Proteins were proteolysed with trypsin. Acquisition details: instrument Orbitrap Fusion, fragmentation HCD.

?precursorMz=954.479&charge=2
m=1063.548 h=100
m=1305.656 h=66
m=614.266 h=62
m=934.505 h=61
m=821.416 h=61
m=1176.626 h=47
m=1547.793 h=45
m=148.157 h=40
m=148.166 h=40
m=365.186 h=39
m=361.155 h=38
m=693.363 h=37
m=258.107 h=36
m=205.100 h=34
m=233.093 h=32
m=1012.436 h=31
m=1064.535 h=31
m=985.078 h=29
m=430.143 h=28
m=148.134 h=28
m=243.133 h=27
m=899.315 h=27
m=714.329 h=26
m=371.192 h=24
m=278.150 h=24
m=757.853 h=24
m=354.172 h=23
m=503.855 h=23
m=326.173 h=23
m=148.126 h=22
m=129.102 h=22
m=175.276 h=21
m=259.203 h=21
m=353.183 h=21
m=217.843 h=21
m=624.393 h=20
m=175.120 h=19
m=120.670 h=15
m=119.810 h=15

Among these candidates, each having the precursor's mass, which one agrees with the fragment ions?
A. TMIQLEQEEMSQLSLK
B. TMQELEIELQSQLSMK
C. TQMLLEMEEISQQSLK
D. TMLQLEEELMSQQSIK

B, namely TMQELEIELQSQLSMK.

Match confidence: 99%
Fragment annotation: 129.102 y1-H2O; 205.100 a2; 233.093 b2; 243.133 internal EL; 258.107 internal QE; 278.150 y2; 353.183 internal QEL-H2O; 361.155 b3; 365.186 y3; 371.192 internal QEL; 693.363 y6; 821.416 y7; 934.505 y8; 1063.548 y9; 1176.626 y10; 1305.656 y11; 1547.793 y13